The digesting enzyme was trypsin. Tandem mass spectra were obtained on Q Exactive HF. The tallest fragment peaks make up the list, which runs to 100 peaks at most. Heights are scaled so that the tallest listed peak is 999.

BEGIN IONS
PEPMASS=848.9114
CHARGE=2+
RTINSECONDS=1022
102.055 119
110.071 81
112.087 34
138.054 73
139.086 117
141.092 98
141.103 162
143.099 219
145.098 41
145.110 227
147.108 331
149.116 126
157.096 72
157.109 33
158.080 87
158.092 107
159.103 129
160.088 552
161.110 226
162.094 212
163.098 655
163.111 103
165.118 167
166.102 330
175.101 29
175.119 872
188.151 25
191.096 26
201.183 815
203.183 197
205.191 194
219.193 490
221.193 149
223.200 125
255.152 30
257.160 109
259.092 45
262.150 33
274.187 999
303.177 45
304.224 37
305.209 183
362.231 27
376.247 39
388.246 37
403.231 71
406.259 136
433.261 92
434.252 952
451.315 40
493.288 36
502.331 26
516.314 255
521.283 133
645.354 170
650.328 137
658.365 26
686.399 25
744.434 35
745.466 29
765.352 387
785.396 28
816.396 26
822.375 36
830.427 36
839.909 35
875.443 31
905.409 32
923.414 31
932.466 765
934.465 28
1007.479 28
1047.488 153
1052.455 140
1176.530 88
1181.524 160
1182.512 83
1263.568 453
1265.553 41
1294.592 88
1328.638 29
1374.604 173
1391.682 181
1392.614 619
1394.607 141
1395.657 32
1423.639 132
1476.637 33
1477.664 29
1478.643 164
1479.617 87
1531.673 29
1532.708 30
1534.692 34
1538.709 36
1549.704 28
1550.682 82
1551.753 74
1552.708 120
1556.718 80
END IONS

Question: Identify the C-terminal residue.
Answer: Arginine, symbol R.

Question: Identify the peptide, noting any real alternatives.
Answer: {"[iTRAQ8plex]-ESEDGTEELEVR": "99%"}

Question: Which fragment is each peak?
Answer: y1 175.119 | y2 274.187 | y3 403.231 | y4 516.314 | y5 645.354 | y7 875.443 | y8 932.466 | y9 1047.488 | y10 1176.530 | y11 1263.568 | b1 434.252 | b2 521.283 | b3 650.328 | b4 765.352 | b5 822.375 | b6 923.414 | b7 1052.455 | b8 1181.524 | b9 1294.592 | b10 1423.639 | y1-H2O 157.109 | y1-NH3 158.092 | y2-NH3 257.160 | b6-H2O 905.409 | a1 406.259 | a2 493.288 | precursor-H2O^2+ 839.909 | EE internal 259.092 | imm(E) 102.055 | imm(R-NH3) 112.087

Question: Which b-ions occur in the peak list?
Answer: b1, b2, b3, b4, b5, b6, b7, b8, b9 and b10.

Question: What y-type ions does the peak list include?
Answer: y1, y2, y3, y4, y5, y7, y8, y9, y10 and y11.